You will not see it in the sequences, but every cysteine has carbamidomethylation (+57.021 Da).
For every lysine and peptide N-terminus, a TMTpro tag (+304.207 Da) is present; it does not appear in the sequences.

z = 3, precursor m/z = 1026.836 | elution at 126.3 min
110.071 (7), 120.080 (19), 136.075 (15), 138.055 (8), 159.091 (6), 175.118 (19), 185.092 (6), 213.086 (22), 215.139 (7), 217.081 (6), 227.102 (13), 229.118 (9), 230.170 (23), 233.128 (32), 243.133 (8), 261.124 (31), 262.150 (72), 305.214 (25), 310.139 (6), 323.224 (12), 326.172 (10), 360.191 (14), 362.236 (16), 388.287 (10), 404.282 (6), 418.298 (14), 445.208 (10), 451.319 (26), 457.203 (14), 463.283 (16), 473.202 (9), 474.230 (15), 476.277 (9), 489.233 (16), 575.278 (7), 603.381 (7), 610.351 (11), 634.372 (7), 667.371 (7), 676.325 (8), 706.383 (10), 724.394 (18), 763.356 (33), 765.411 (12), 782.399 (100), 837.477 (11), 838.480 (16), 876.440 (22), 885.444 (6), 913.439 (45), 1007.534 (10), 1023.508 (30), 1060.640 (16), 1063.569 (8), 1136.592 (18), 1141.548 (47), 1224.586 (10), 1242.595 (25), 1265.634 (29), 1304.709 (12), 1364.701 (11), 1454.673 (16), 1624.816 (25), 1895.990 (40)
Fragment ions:
ion	m/z
y1 +R	175.118
y2 +S	262.150
y4 +PD	474.230
y5 +T	575.278
y6 +T	676.325
y7 +S	763.356
y8 +I	876.440
y9 +F	1023.508
y10 +L	1136.592
y11 +E	1265.634
y12 +V	1364.701
y14 +PY	1624.816
b1 +G	362.236
b2 +T	463.283
b3 +F	610.351
b4 +G	667.371
b5 +D	782.399
b6 +M	913.439
b8 +LD	1141.548
b9 +T	1242.595
b11 +PD	1454.673
y4-NH3	457.203
b9-H2O	1224.586
a6	885.444
int PD-CO	185.092
int PD	213.086
int EL-CO	215.139
int DT	217.081
int LD	229.118
int PY-CO	233.128
int EL	243.133
int PY	261.124
int PDP	310.139
int PYV	360.191
int PDPY	473.202
int PYVE	489.233
imm F	120.080
imm Y	136.075
whole tag	305.214
Sequence: GTFGDMLDTPDPYVELFISTTPDSR (confidence 99%)
Share of listed intensity explained: 72%
Backbone bonds with an ion: 20 of 24
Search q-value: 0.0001
From protein: Cytosolic phospholipase A2 (Pla2g4a, P47713)
Position in protein: 33-57
Precursor neutral mass: 3077.486 Da
Residues whose order the peaks leave open: L7-D8, P10-D11, P12-Y13, P22-D23

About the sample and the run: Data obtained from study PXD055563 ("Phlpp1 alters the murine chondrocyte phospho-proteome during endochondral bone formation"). The biological source of the sample is Mus musculus. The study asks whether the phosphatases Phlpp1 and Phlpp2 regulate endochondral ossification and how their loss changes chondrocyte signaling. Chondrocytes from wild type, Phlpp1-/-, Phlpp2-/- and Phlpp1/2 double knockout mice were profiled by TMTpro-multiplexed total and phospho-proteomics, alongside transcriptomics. The sample: material: chondrocytes; extract: total protein (unenriched); fraction: 12. Protease for the digest: trypsin. Mass spectrometer: Orbitrap Fusion Lumos.